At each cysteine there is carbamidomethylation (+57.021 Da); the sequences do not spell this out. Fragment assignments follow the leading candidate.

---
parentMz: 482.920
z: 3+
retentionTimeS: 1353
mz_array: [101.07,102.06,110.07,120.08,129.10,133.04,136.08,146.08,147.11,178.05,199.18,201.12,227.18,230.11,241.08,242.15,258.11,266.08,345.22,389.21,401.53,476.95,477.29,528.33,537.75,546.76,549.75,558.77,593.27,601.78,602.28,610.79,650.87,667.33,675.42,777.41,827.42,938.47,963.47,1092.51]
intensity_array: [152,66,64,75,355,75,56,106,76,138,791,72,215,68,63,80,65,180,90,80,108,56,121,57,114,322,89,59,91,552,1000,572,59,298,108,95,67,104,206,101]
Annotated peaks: 266.08 -> y2 +CS, 777.41 -> y7, 389.21 -> y7^2, 963.47 -> y9 +GE, 1092.51 -> y10 +E, 546.76 -> y10^2, 610.79 -> y11^2 +Q, 667.33 -> y12^2 +L, 227.18 -> b2 +LL, 537.75 -> y10-H2O^2, 601.78 -> y11-H2O^2, 602.28 -> y11-NH3^2, 199.18 -> a2, 230.11 -> QE-CO internal, 242.15 -> LQ internal, 258.11 -> QE internal, 101.07 -> immonium Q, 102.06 -> immonium E, 133.04 -> immonium C(cam)
Possible identities:
- LLQEGEGRLGKCS - confident, 99%
Formula: C59H103N19O21S
Cleavages seen: 6 of 12
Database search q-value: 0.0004
Protein's organism: Homo sapiens
Measured neutral mass: 1445.738 Da
Order not fixed by the main ion series: G5-E6, G7-K11, C12-S13

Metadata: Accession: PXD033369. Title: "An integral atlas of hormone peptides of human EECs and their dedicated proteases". The sample originates from Homo sapiens. Recorded for this sample: genotype: wild type. Digestion enzyme: none used. MS/MS acquired on Orbitrap Exploris 480.